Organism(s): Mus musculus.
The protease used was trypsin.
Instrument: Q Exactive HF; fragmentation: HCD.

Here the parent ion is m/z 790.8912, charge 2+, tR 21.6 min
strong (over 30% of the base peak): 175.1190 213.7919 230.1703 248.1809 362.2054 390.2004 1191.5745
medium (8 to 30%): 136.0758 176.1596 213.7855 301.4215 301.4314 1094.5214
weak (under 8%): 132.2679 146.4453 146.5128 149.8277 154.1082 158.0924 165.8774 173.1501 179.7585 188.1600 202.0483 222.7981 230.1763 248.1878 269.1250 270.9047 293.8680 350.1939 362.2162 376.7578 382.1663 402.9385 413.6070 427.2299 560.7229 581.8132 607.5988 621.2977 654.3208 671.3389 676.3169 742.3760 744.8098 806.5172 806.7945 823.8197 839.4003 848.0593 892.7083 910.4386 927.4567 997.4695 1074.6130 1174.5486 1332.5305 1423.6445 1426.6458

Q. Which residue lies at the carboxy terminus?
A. That is arginine (R).

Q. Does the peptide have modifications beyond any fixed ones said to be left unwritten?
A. Yes. Modification(s): a TMT 6/10/11-plex tag on the N-terminus and carbamidomethylation on C1.

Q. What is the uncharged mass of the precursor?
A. Using (m/z − 1.00728) × 2, the mass is 1579.768 Da.

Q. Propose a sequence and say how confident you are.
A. [TMT6plex]-C[Carbamidomethyl]PPSAGQTYSQR
Match confidence: 0.99

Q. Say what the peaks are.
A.
136.0758,imm. Y
158.0924,y1-NH3
175.1190,y1
230.1703,cleaved tag
362.2054,a1
390.2004,b1
654.3208,y5
671.3389,b4
742.3760,b5
839.4003,y7
910.4386,y8
927.4567,b7
997.4695,y9
1094.5214,y10
1174.5486,b9-NH3
1191.5745,b9

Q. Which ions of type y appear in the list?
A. y1, y5, y7, y8, y9 and y10.

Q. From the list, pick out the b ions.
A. b1, b4, b5, b7 and b9.